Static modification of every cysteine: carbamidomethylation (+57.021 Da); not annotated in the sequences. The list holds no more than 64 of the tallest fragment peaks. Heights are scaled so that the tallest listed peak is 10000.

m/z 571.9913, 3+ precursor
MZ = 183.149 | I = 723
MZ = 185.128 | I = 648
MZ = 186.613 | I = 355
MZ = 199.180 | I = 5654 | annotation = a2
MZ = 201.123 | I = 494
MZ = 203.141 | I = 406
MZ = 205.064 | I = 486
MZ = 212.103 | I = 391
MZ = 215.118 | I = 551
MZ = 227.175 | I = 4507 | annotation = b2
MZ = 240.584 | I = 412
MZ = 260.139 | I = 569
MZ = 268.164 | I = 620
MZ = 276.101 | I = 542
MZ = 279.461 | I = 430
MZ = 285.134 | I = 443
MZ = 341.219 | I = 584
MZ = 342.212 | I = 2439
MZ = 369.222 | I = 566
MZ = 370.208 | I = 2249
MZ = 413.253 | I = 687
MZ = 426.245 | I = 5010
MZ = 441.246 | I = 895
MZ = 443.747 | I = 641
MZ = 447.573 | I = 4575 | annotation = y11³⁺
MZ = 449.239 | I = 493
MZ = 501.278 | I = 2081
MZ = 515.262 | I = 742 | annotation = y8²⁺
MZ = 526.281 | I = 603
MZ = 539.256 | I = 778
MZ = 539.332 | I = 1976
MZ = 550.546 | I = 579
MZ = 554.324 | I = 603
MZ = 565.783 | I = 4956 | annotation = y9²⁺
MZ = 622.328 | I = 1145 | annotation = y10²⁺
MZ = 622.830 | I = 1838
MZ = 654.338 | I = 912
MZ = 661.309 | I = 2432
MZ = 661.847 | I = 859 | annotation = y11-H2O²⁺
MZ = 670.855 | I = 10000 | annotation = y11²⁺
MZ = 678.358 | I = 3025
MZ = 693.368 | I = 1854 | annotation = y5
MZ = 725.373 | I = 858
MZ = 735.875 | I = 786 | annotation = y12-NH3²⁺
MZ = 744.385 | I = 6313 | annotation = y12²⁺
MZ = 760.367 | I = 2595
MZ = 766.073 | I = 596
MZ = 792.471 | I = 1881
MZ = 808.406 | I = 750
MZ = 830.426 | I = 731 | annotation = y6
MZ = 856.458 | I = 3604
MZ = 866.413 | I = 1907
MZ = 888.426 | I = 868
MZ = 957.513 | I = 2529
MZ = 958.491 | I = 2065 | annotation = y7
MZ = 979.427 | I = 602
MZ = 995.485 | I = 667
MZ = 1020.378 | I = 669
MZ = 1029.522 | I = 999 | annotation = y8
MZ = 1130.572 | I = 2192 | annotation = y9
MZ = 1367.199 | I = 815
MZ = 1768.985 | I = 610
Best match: LLFPLTAQHENFRK
Conf.: 0.99
Next best: none found
Mods: none
Formula: C80H124N22O20
Precursor mass error: +9.2 ppm
Intensity explained: 47%
Bonds covered: 8 of 13
Source protein: Ubiquitin carboxyl-terminal hydrolase isozyme L1 (UCHL1, P09936)
Protein positions: 51-64
Stretches of unproven order: E10-K14

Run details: Species sampled: Homo sapiens. The sample: material: cell lysate tryptic digest; method: 1D RP UHPLC-MS/MS, 240 min gradient. For these spectra the fragmentation method was HCD.